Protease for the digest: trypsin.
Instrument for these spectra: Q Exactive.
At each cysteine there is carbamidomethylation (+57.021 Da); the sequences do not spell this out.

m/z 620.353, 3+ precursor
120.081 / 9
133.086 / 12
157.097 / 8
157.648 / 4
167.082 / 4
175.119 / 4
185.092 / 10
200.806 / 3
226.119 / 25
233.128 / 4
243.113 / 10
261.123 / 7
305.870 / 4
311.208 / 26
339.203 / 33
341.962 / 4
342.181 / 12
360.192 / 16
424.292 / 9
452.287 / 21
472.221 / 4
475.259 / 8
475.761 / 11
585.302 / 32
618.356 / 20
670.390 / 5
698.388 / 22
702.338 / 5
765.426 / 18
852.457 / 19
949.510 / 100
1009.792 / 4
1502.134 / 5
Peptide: [+26.0157]-FSVPAGILVPSFGTLTAR
Match confidence: fairly confident, 90%
Modifications: an acetaldehyde adduct on the N-terminus
Theoretical neutral mass: 1858.0353 Da
Ions assigned: y1 175.119, y6 618.356, y7 765.426, y8 852.457, y9 949.510, y9²⁺ 475.259, b2 261.123, b3 360.192, b6 585.302, b7 698.388, b2-H2O 243.113, b3-H2O 342.181, a2 233.128, a7 670.390, internal PS-CO 157.097, internal PS-H2O 167.082, internal PS 185.092, internal PAG 226.119, internal PAGI 339.203, internal PAGIL 452.287, imm(F) 120.081